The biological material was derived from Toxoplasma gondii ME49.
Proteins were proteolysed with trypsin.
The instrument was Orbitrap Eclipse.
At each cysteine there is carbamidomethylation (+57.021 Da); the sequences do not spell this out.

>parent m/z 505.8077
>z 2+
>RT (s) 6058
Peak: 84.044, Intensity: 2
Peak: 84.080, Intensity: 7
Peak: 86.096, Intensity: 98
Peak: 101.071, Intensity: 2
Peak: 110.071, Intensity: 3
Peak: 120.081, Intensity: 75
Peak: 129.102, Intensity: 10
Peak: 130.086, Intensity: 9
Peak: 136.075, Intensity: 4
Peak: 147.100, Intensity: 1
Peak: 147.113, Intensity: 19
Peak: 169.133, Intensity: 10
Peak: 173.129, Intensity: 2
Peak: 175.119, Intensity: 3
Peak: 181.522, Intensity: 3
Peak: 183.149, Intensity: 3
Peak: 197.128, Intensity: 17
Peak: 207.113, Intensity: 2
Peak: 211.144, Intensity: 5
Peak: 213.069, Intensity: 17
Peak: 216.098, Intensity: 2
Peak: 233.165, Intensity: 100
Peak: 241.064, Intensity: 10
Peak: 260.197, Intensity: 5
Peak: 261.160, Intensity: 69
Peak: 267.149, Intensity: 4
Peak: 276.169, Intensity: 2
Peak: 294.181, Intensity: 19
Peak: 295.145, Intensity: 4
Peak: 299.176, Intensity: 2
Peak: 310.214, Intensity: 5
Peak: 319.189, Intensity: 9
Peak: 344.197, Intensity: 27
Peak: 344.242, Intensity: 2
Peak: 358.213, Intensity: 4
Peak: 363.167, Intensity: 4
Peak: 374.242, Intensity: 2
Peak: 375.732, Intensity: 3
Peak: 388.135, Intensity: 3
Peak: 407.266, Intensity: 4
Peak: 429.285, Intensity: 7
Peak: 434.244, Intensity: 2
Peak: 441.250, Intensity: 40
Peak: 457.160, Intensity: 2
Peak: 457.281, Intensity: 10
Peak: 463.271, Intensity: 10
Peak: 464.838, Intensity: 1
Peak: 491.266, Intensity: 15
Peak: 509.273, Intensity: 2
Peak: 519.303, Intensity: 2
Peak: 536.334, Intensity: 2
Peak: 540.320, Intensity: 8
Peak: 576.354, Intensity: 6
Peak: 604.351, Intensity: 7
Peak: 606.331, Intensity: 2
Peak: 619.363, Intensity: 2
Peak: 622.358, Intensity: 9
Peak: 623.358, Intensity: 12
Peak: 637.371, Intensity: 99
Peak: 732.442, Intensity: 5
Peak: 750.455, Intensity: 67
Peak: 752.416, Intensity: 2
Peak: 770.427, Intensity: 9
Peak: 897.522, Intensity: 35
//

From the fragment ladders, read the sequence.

Precursor: m/z 505.8077; charge: 2+; neutral mass: 1009.601 Da.

Take water plus a proton (19.018) as the start and read the y series from the C-terminus:
y1 147.113: +128.095 = K
y2 294.181: +147.068 = F
y3 441.250: +147.069 = F
y4 540.320: +99.070 = V
y5 637.371: +97.051 = P
y6 750.455: +113.084 = L/I
y7 897.522: +147.067 = F
The whole peptide (MH+) lies 113.09 above the last y ion, matching L/I

Reading from the N-terminal end, the b series starts at a proton (1.007):
b2 261.160: +260.153 = a mass that would fit F + L/I
b3 374.242: +113.082 = L/I

Matched to IFLPVFFK, 1009.600 Da calc. The steps do not tell L from I, so the letters chosen there are not shown by the ladders.

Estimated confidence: confident, 99%
Fragment ions: 233.17 a2, 637.37 y5, 86.10 imm L/I, 120.08 imm F, 261.16 b2, 750.46 y6, 441.25 y3, 897.52 y7, 344.20 internal PVF, 147.11 y1, 294.18 y2, 197.13 internal PV, 491.27 internal PVFF, 129.10 y1-H2O, 169.13 internal PV-CO, 457.28 internal FLPV, 319.19 y5++, 130.09 y1-NH3, 540.32 y4, 84.08 imm K-NH3, 211.14 internal LP, 310.21 internal LPV, 267.15 internal FF-CO, 295.15 internal FF, 358.21 internal FLP, 183.15 internal LP-CO, 375.73 y6++, 374.24 b3, 276.17 y2-H2O